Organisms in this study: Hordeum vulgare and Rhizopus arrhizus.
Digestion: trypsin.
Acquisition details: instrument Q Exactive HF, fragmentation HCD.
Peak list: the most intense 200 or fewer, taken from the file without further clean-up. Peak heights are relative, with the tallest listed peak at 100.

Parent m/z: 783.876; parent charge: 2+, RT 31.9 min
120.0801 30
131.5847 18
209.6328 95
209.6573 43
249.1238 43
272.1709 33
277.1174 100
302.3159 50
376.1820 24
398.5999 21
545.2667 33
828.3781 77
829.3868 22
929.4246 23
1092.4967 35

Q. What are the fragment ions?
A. y2 272.1709, y5 545.2667, y8 828.3781, y9 929.4246, y10 1092.4967, b2 277.1174, b3 376.1820, a2 249.1238, imm. F 120.0801, y8 13C 829.3868

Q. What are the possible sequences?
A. FEVVYTPADGSEPR
Assignment confidence: 99%

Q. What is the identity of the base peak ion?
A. That peak, m/z 277.1174, is b2: the first 2 residues (FE), charge 1+.